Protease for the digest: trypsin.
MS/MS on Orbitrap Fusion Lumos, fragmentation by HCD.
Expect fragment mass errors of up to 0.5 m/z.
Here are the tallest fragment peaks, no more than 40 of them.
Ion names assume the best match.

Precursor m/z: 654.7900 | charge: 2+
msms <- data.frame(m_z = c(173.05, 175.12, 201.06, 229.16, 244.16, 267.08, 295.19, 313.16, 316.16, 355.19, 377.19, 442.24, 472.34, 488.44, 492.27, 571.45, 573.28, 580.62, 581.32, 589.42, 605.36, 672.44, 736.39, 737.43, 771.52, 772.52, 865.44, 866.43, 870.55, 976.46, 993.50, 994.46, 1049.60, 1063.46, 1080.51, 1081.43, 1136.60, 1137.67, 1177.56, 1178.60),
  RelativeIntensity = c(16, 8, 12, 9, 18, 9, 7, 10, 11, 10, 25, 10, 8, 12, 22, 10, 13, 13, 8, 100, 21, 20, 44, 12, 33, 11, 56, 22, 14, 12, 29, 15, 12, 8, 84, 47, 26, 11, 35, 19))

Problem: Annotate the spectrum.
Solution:
175.12: y1
377.19: y3
492.27: y4
605.36: y5
736.39: y6
865.44: y7
993.50: y8
1080.51: y9
1177.56: y10
589.42: y10 2+
229.16: b2
316.16: b3
573.28: b5
1063.46: b9
976.46: y8-NH3
488.44: y8-H2O 2+
201.06: a2
737.43: y6 M+1
866.43: y7 M+1
994.46: y8 M+1
1081.43: y9 M+1
1178.60: y10 M+1

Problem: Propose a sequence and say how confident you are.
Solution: {"MPSQEMIDMAR": 0.99}

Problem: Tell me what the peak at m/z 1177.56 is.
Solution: What appears at m/z 1177.56 is y10, namely the last 10 residues (PSQEMIDMAR), charge 1+.

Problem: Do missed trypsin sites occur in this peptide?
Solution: The peptide contains none.

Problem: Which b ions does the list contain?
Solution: b2, b3, b5 and b9.

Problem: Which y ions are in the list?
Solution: y1, y3, y4, y5, y6, y7, y8, y9 and y10.